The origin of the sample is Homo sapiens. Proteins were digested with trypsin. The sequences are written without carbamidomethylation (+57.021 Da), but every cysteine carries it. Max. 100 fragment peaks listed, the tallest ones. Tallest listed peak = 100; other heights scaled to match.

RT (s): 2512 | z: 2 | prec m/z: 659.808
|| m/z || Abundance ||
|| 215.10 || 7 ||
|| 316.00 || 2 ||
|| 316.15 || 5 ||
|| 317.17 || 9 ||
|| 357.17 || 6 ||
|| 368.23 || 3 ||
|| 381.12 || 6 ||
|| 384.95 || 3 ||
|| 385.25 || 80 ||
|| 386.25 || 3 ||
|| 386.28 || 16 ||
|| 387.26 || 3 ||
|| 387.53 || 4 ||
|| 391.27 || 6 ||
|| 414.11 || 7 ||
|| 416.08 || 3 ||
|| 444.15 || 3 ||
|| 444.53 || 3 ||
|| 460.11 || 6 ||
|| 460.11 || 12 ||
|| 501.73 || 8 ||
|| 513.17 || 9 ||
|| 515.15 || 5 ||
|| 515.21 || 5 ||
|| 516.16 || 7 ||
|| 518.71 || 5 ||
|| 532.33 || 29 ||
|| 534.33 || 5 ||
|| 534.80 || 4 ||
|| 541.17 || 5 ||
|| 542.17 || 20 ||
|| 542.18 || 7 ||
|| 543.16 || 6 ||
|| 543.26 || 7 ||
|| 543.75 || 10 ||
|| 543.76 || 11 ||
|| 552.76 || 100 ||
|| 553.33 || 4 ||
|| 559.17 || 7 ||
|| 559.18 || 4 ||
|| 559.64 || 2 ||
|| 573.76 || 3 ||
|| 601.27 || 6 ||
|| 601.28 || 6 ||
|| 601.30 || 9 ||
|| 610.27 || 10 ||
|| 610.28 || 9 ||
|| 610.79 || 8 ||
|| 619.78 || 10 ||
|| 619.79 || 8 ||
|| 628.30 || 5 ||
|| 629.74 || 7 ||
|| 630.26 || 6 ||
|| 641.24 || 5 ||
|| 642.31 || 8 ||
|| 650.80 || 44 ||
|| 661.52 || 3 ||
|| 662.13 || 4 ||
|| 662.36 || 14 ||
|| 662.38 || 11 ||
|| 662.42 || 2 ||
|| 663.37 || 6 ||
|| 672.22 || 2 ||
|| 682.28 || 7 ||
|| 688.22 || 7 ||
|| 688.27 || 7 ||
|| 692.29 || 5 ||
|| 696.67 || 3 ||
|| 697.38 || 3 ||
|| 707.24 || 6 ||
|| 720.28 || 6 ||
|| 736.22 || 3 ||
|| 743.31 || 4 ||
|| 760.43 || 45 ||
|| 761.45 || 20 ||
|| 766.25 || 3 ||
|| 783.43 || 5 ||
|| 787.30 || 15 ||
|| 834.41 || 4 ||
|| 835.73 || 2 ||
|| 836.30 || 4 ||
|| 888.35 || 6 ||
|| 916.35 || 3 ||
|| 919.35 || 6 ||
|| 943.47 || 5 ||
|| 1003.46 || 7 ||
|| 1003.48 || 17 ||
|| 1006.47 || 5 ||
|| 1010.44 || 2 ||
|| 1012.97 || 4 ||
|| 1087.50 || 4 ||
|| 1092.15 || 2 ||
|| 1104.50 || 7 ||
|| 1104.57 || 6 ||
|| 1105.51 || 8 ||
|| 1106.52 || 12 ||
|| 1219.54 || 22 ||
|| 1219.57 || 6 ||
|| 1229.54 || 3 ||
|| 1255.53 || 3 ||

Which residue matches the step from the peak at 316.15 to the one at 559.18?
The match is tyrosine (Y) with phosphorylation: gap 243.03, residue mass 243.03.

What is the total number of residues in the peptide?
Length: 10 residues.

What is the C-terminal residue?
R (arginine).

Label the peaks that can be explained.
m/z 385.25: y3 +PLR
m/z 532.33: y4 +F
m/z 760.43: y6 +VE
m/z 1003.46: y7 +Y[Phospho]
m/z 1104.50: y8 +T
m/z 552.76: y8^2+
m/z 1219.54: y9 +D
m/z 610.27: y9^2+
m/z 316.15: b3 +VDT
m/z 559.18: b4 +Y[Phospho]
m/z 787.30: b6 +VE
m/z 368.23: y3-17
m/z 543.75: y8-18^2+
m/z 601.27: y9-18^2+
m/z 541.17: b4-18
m/z 916.35: b7-18
m/z 650.80: precursor-18^2+
m/z 444.15: int TY[Phospho]V
m/z 460.11: int DTY[Phospho]
m/z 1105.51: y8 iso1

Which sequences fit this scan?
1. VDTY[Phospho]VEFPLR (confidence 0.99)